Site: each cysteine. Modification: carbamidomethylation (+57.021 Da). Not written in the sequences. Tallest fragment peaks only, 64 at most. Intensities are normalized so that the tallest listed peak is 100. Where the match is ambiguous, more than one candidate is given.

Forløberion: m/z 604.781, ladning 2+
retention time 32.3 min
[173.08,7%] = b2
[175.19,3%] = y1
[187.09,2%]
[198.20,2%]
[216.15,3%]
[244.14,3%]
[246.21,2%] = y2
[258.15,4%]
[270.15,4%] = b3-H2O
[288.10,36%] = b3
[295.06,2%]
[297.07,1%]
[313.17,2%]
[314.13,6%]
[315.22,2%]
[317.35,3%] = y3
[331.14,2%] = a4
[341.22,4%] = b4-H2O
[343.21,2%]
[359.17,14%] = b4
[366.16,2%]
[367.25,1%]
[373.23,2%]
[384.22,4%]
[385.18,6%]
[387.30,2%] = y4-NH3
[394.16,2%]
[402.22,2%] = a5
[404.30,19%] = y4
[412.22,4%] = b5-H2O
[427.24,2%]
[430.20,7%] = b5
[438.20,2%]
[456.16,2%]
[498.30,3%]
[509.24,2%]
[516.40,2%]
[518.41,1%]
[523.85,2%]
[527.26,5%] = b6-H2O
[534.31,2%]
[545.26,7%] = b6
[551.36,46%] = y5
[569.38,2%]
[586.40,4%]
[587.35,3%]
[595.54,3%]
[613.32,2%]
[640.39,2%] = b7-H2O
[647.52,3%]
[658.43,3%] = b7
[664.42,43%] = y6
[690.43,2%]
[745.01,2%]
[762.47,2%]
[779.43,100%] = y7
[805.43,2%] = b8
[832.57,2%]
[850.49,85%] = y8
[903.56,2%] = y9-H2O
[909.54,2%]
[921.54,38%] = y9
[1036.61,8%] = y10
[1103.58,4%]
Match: DGDAADLFSAAR (0.99)
PTMs: none; Formula: C50H77N15O20; Theoretical neutral mass: 1207.5469 Da; Share of listed intensity explained: 83%; Backbone bonds with an ion: 10 of 11; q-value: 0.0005; Residues the ladder does not order: D1-G2

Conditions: Recorded for this sample: run type: fraction series; organism: Candidatus Nanohaloarchaeum antarcticus with Halorubrum lacusprofundi (enrichment co-culture); material: cells (whole cell protein extract); extract: SDS-PAGE gel slice, in-gel trypsin digest; fraction: gel slice 175-315 kDa. Proteolytic enzyme: trypsin. Source instrument: Orbitrap Fusion Lumos. The fragment scans are low resolution (about ±0.5 m/z).